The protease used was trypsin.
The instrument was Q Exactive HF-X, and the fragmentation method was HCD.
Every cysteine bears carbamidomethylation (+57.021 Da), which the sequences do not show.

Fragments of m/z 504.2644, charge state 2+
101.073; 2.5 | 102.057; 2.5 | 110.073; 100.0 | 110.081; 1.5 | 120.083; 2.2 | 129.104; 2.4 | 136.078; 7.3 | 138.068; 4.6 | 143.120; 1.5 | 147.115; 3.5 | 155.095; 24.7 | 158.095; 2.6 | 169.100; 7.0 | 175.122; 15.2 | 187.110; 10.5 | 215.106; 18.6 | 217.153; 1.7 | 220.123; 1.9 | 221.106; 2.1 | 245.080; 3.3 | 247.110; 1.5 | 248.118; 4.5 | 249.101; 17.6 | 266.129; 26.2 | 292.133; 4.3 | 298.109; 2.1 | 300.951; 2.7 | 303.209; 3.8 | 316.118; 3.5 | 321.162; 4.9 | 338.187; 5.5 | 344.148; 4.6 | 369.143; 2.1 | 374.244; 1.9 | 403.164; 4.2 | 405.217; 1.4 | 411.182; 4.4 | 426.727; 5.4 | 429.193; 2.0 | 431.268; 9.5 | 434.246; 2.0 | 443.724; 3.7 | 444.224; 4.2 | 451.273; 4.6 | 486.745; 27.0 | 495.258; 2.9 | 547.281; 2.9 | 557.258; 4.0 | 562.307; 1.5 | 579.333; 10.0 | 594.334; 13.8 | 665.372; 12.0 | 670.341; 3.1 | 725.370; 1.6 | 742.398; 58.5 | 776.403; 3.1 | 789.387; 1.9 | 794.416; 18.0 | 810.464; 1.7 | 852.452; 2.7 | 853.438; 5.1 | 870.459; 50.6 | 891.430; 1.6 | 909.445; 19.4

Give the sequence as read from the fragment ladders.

The precursor appears at m/z 504.2644 with charge 2+; its neutral mass is 1006.514 Da.

y series, read from the C-terminus, starting from water plus a proton (19.018):
y1 175.122: +156.104 = R
y2 338.187: +163.065 = Y
y3 451.273: +113.086 = L/I
y4 579.333: +128.060 = Q
y5 742.398: +163.065 = Y
y6 870.459: +128.061 = Q
The last y ion falls 137.06 short of MH+, which corresponds to H

b series from the N-terminal end, starting value H+ (1.007):
b2 266.129: +265.122 = possibly H + Q
b3 429.193: +163.064 = Y
b4 557.258: +128.065 = Q
b5 670.341: +113.083 = L/I
Difference between MH+ less water and the last b ion: 319.17 = possibly R + Y

Matched peptide: HQYQIYR. Calculated mass: 1006.498 Da. Telling L from I takes more than these masses.

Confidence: very high
Fragment ions:
y1+ 175.122
y2+ 338.187
y3+ 451.273
y4+ 579.333
y5+ 742.398
y6+ 870.459
b2+ 266.129
b3+ 429.193
b4+ 557.258
b5+ 670.341
y1-NH3+ 158.095
y2-NH3+ 321.162
y3-NH3+ 434.246
y4-NH3+ 562.307
y5-NH3+ 725.370
y6-NH3+ 853.438
b2-H2O+ 248.118
b2-NH3+ 249.101
b3-H2O+ 411.182
precursor-H2O++ 495.258
int. QY 292.133
int. YQI 405.217
immonium Q 101.073
immonium H 110.073
immonium Y 136.078